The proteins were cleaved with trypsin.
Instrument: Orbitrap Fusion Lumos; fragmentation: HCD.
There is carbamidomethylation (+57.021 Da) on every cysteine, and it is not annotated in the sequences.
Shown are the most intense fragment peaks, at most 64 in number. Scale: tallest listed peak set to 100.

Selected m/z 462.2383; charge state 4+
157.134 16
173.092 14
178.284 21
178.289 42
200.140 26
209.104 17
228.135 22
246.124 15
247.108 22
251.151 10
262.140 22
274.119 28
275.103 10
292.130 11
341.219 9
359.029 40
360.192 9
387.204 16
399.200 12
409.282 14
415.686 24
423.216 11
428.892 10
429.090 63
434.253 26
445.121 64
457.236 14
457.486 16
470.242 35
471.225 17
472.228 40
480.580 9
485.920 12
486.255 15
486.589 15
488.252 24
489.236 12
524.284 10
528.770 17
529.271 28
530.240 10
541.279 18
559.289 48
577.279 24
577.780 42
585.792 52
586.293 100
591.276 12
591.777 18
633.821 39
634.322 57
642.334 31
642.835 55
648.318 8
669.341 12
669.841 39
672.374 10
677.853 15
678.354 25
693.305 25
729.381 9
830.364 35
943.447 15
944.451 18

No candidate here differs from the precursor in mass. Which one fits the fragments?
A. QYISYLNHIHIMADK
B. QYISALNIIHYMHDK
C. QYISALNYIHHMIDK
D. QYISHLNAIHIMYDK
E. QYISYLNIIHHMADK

Candidate B. Looking at matched b and y ions, we get 4 for A, 13 for B, 6 for C, 4 for D and 4 for E.

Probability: 0.99
Assignments:
- 262.140: y2
- 274.119: b2-H2O
- 275.103: b2-NH3
- 292.130: b2
- 341.219: internal LNI
- 387.204: b3-H2O
- 399.200: y3
- 415.686: y6^2
- 472.228: y7^2
- 528.770: y8^2
- 530.240: y4
- 577.279: y9-NH3^2
- 585.792: y9^2
- 633.821: y10-NH3^2
- 634.322: y10-NH3^2 isotope
- 642.334: y10^2
- 669.341: y11-NH3^2
- 677.853: y11^2
- 678.354: y11^2 isotope
- 693.305: y5
- 830.364: y6
- 943.447: y7
- 944.451: y7 isotope